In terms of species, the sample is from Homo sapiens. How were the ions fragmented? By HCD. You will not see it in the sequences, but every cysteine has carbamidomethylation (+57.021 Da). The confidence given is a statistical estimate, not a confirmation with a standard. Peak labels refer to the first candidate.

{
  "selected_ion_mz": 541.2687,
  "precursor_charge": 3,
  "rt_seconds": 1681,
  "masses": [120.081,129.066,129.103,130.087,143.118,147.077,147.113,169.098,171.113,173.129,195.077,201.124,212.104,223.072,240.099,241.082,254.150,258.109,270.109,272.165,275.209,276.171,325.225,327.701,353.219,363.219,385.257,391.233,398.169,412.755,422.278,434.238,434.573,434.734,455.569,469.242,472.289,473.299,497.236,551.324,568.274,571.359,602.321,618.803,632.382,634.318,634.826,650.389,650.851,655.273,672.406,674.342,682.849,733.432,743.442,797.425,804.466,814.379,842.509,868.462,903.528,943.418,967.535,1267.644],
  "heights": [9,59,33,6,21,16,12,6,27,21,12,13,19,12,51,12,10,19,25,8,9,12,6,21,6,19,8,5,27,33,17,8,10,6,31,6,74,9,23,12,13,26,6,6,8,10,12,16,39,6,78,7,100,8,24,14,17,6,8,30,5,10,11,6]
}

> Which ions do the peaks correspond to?
147.11 y1; 275.21 y2; 422.28 y3; 551.32 y4; 650.39 y5; 797.43 y6; 868.46 y7; 434.73 y7(2+); 967.54 y8; 1267.64 y11; 634.32 y11(2+); 682.85 y12(2+); 455.57 y12(3+); 258.11 b2; 655.27 b6; 129.10 y1-H2O; 130.09 y1-NH3; 632.38 y5-H2O; 733.43 y6-CH4SO; 804.47 y7-CH4SO; 903.53 y8-CH4SO; 602.32 y11-CH4SO(2+); 650.85 y12-CH4SO(2+); 674.34 y12-NH3(2+); 240.10 b2-H2O; 241.08 b2-NH3; 270.11 internal-PGD; 398.17 internal-QPGD; 497.24 internal-PGDQV; 568.27 internal-PGDQVA; 120.08 imm. F

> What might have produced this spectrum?
EQPGDQVAM[+15.9949]VEFKK
Probability: 99%